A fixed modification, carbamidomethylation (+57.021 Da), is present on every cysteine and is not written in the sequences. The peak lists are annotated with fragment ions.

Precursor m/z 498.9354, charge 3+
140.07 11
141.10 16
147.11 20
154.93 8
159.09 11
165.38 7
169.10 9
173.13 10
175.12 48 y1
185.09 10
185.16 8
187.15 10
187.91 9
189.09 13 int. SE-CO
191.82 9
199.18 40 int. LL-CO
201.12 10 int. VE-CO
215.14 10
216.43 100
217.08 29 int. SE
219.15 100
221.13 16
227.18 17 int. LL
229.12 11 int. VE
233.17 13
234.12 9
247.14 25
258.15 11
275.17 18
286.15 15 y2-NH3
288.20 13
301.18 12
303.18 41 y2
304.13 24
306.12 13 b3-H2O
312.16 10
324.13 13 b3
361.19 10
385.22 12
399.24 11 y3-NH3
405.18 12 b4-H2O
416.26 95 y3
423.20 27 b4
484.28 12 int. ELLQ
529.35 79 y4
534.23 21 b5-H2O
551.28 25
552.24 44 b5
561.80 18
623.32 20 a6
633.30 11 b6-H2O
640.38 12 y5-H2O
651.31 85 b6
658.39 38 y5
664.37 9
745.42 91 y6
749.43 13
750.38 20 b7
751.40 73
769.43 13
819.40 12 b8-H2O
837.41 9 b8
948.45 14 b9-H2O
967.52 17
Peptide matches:
1) EGHVEVVSELLQR, probability 99%
PTMs: none
Molecular formula: C64H107N19O22
Theoretical neutral mass: 1493.7838 Da
Precursor mass error: +0.4 ppm
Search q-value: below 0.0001
Taxon: Bos taurus
Residues the ladder does not order: E1-H3

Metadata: Sample source (organism): Bos taurus. Sample conditions: material: anterior pituitary; treatment: high plane of nutrition; time: 21 weeks of age. Protease used: trypsin. Run on Q Exactive HF, fragmented with HCD.